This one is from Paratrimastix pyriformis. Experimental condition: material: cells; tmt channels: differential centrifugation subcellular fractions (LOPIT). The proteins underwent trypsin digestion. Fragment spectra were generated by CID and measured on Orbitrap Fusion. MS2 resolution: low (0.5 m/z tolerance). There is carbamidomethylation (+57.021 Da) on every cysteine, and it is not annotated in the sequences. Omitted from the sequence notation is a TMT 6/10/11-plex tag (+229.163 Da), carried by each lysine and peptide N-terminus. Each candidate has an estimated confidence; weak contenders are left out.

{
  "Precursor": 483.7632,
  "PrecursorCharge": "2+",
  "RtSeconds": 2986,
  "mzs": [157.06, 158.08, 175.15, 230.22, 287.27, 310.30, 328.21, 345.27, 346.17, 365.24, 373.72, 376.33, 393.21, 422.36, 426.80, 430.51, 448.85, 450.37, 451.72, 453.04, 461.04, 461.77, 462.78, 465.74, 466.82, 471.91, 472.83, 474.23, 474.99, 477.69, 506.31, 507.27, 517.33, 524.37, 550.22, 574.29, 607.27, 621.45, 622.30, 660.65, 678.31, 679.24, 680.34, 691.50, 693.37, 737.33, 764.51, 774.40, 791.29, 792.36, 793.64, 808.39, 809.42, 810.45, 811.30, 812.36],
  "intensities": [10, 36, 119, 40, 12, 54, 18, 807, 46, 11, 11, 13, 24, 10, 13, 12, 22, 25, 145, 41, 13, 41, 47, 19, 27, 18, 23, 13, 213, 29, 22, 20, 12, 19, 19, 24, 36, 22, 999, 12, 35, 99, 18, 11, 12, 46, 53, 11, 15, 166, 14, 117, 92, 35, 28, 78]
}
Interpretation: GYGDGLR
Conf.: very high
Precursor mass error: -1.5 ppm | Intensity explained: 65% | Cleavages seen: 5 of 6 | Protein: GTP-binding protein SAR1B (PAPYR_4898, A0ABQ8ULI3) | Location: 201-207 | Measured neutral mass: 965.512 Da
Peaks accounted for:
y1-NH3	158.08
y1	175.15
y3	345.27
b2	450.37
prec-H2O++	474.99
b3	507.27
b4	622.30
b5	679.24
a6	764.51
b6	792.36